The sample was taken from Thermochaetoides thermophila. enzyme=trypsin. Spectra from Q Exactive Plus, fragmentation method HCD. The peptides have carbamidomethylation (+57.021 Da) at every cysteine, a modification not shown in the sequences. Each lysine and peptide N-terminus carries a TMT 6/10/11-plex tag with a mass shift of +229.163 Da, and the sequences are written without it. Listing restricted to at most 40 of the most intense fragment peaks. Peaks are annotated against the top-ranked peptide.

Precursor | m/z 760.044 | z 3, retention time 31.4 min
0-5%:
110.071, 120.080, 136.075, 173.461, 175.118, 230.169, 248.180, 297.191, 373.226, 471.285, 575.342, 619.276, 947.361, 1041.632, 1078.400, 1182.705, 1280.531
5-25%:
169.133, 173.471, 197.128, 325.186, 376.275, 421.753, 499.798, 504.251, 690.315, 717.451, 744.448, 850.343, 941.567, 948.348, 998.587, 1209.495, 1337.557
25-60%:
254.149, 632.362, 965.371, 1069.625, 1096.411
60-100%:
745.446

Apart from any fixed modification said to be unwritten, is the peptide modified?
Yes, it carries deamidation on N12.

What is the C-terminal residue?
R, arginine.

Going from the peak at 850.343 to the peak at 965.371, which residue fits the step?
A gap of 115.028 fits asparagine (N) with deamidation, residue mass 115.027.

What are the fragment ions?
175.118 y1 | 504.251 y5 | 619.276 y6 | 690.315 y7 | 850.343 y8 | 965.371 y9 | 1096.411 y10 | 1209.495 y11 | 1280.531 y12 | 1337.557 y13 | 575.342 b3 | 632.362 b4 | 745.446 b5 | 941.567 b7 | 998.587 b8 | 1069.625 b9 | 1182.705 b10 | 947.361 y9-H2O | 948.348 y9-NH3 | 1078.400 y10-H2O | 717.451 a5 | 1041.632 a9 | 169.133 internal PV-CO | 197.128 internal PV | 254.149 internal PVG | 325.186 internal PVGA | 230.169 cleaved tag

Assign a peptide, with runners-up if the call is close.
MTLGLPVGAIMN[Deamidated]CADNSGAR (0.99)

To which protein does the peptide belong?
60S ribosomal protein l23-like protein (CTHT_0074440, G0SI44, Chaetomium thermophilum), residues 15 to 34.

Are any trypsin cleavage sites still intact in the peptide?
None.